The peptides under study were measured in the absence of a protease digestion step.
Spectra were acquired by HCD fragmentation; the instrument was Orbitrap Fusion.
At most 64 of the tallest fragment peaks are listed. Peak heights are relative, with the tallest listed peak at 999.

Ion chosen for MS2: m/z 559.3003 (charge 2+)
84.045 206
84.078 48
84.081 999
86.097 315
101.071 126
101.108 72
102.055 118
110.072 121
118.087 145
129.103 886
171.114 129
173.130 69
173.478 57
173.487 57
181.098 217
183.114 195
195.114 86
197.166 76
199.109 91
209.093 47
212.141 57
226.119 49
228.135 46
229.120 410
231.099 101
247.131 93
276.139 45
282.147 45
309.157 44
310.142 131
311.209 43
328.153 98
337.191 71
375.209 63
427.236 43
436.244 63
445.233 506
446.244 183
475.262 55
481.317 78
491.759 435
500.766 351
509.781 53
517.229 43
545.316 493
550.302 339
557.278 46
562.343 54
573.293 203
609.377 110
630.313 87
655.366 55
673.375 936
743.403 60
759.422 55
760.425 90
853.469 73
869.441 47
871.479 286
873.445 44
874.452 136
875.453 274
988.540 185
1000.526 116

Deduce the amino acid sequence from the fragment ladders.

A neutral mass of 1116.586 Da follows from the precursor at m/z 559.3003 with charge 2+.

y series from the C-terminal end, starting value H2O + H+ (19.018):
y1 118.087: +99.069 = V
y2 247.131: +129.044 = E
y4 445.233: +198.102 = tentatively P + T, order unknown
y5 573.293: +128.060 = Q
y7 743.403: +170.110 = tentatively A + V, or G + L/I, order unknown
The last y ion falls 374.19 short of MH+, which corresponds to an unread stretch

b ions in order from the N-terminus, measured from a proton (1.007):
b2 276.139: +275.132 = tentatively F + Q, or K + M(+15.99), order unknown
b3 375.209: +99.070 = V
b4 446.244: +71.035 = A
b5 545.316: +99.072 = V
b6 673.375: +128.059 = Q
b8 871.479: +198.104 = tentatively P + T, order unknown
b9 1000.526: +129.047 = E
Difference between MH+ less water and the last b ion: 99.06 = V

The steps fix [275.132]VAVQ[198.104]EV, where a mass stands for residues that they leave open.

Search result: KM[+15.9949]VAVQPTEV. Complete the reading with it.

275.132 = KM[+15.9949] (calculated 275.130)
198.104 = PT (calculated 198.100)
The peptide's calculated mass is 1116.585 Da.

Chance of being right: 0.99
Matched peaks: 84.045: imm E-18, 84.081: imm K-17, 101.071: imm Q, 101.108: a1, 102.055: imm E, 118.087: y1, 171.114: internal-VA, 181.098: internal-PT-18, 199.109: internal-PT, 212.141: b2-64, 226.119: internal-QP, 228.135: internal-VQ, 229.120: y2-18, 231.099: internal-TE, 247.131: y2, 276.139: b2, 310.142: internal-PTE-18, 311.209: b3-64, 328.153: internal-PTE, 337.191: b6^2, 375.209: b3, 427.236: b8-18^2, 436.244: b8^2, 445.233: y4, 446.244: b4, 481.317: b5-64, 491.759: b9-18^2, 500.766: b9^2, 545.316: b5, 550.302: precursor-18^2, 573.293: y5, 609.377: b6-64, 655.366: b6-18, 673.375: b6, 743.403: y7, 853.469: b8-18, 871.479: b8, 1000.526: b9